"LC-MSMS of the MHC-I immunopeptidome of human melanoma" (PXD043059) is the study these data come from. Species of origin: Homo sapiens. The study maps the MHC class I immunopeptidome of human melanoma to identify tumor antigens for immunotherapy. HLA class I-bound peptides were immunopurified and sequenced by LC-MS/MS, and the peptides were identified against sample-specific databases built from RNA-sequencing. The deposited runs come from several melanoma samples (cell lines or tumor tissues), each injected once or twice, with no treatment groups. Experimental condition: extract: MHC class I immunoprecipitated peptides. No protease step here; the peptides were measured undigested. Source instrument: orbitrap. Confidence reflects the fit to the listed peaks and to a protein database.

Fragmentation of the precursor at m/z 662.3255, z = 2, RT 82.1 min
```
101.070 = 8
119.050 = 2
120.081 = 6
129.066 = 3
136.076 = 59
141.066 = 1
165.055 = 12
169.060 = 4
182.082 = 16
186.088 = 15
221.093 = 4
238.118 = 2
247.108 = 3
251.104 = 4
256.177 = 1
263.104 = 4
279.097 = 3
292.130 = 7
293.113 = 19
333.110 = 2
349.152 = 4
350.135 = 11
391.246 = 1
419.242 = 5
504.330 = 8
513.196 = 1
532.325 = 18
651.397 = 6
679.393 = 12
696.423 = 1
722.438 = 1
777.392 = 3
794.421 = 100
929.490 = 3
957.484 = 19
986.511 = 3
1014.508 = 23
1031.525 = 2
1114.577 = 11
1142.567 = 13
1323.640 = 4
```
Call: RVYIFDYGQY, probability 99%
Modifications: none
Formula: C64H86N14O17
Monoisotopic mass: 1322.6295 Da
Mass error: +5.2 ppm
Protein: Membrane-bound glycerophospholipid O-acyltransferase 2 (MBOAT2, Q6ZWT7)
Protein positions: 117-126
Taxon: Homo sapiens
Neutral mass: 1322.636 Da
Order not fixed by the main ion series: R1-V2
Labelled peaks: 101.070 -> immonium Q; 120.081 -> immonium F; 136.076 -> immonium Y; 182.082 -> y_1; 186.088 -> GQ internal; 221.093 -> YG internal; 251.104 -> DY-CO internal; 256.177 -> b_2; 263.104 -> FD internal; 279.097 -> DY internal; 292.130 -> y_2-H2O; 293.113 -> y_2-NH3; 349.152 -> y_3-H2O; 350.135 -> y_3-NH3; 391.246 -> a_3; 419.242 -> b_3; 504.330 -> a_4; 513.196 -> y_4-NH3; 532.325 -> b_4; 651.397 -> a_5; 679.393 -> b_5; 777.392 -> b_6-NH3; 794.421 -> b_6; 929.490 -> a_7; 957.484 -> b_7; 986.511 -> a_8; 1014.508 -> b_8; 1114.577 -> a_9; 1142.567 -> b_9; 1323.640 -> parent